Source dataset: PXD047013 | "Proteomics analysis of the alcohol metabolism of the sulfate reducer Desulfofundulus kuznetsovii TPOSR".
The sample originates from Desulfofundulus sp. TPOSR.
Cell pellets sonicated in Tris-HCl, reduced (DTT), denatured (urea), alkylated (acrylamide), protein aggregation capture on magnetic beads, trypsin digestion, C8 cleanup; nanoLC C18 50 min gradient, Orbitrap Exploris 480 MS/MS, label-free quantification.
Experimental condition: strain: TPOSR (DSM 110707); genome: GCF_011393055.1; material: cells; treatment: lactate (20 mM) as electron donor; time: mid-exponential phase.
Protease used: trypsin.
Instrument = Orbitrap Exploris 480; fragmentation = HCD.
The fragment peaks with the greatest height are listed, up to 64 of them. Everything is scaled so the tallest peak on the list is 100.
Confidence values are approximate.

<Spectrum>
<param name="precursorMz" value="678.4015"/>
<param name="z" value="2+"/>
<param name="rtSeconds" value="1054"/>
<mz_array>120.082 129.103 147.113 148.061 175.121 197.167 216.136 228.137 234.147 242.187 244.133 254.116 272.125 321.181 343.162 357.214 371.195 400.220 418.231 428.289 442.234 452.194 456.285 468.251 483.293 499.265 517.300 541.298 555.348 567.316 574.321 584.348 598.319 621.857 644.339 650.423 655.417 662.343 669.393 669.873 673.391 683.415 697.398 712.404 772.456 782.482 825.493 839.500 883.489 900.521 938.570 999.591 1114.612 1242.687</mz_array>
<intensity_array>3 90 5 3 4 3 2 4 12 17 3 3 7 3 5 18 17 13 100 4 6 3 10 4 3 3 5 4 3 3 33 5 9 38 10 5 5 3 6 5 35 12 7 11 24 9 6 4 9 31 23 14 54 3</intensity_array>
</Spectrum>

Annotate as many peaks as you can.
* 147.113 = y1 +K
* 234.147 = y2 +S
* 321.181 = y3 +S
* 418.231 = y4 +P
* 517.300 = y5 +V
* 574.321 = y6 +G
* 673.391 = y7 +V
* 772.456 = y8 +V
* 900.521 = y9 +Q
* 999.591 = y10 +V
* 1114.612 = y11 +D
* 621.857 = y12²⁺ +K
* 242.187 = b2 +IK
* 357.214 = b3 +D
* 456.285 = b4 +V
* 584.348 = b5 +Q
* 683.415 = b6 +V
* 782.482 = b7 +V
* 839.500 = b8 +G
* 938.570 = b9 +V
* 129.103 = y1-H2O
* 216.136 = y2-H2O
* 400.220 = y4-H2O
* 883.489 = y9-NH3
* 567.316 = b5-NH3
* 428.289 = a4
* 655.417 = a6
* 669.393 = p-H2O²⁺
* 228.137 = VQ internal
* 254.116 = PSS-H2O internal
* 272.125 = PSS internal
* 343.162 = DVQ internal
* 371.195 = VPSS internal
* 442.234 = DVQV internal

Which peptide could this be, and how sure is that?
IKDVQVVGVPSSK
Conf.: almost certain, 99%

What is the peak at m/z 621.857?
Assignment for m/z 621.857: y12²⁺, i.e. the last 12 residues (KDVQVVGVPSSK), charge 2+.

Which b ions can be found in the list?
b2, b3, b4, b5, b6, b7, b8 and b9.

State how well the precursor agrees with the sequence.
The theoretical value, m/z 678.3983, yields a relative error of +4.7 ppm.